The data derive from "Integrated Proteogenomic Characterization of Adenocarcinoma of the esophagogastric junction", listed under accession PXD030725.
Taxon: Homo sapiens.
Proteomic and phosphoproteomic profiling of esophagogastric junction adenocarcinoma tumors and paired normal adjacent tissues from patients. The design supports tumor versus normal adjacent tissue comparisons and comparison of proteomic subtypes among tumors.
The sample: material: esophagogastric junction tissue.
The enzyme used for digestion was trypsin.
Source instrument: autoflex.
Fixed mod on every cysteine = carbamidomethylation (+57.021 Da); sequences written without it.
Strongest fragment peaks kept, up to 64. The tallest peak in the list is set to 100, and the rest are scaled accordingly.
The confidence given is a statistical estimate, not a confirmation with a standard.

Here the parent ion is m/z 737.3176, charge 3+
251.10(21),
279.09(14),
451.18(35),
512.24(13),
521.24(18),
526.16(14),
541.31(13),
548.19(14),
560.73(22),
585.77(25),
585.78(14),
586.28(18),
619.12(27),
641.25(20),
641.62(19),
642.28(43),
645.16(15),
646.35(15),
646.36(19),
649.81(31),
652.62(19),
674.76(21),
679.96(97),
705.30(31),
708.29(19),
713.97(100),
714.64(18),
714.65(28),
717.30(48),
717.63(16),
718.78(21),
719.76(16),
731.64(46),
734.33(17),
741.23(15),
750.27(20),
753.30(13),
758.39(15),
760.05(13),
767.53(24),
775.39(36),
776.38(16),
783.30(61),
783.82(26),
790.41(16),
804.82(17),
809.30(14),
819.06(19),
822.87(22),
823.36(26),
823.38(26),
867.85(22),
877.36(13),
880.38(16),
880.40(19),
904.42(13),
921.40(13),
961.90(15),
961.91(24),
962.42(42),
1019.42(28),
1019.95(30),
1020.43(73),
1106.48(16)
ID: ATDYDCWKEHEEAVSVDR [0.99]
Formula: C93H136N26O35S
Calculated monoisotopic mass: 2208.9382 Da
Intensity explained: 33%
Backbone bonds with an ion: 11 of 17
From protein: S-methyl-5'-thioadenosine phosphorylase (MTAP, Q13126)
Location: 218-235
Residues the ladder does not order: A1-T2, C6-W7, A13-V14, S15-R18
Fragment annotation: 451.18 is b4; 512.24 is y9-H2O 2+; 521.24 is y9 2+; 548.19 is b5-H2O; 585.78 is y10 2+; 586.28 is y10 2+ isotope; 646.35 is y6; 649.81 is y11 2+; 679.96 is y16 3+; 731.64 is prec-NH3 3+; 734.33 is y12-NH3 2+; 775.39 is y7; 809.30 is b13-H2O 2+; 822.87 is y13 2+; 867.85 is b14 2+; 880.38 is y14 2+; 904.42 is y8; 961.91 is y15 2+; 962.42 is y15 2+ isotope; 1019.42 is y16 2+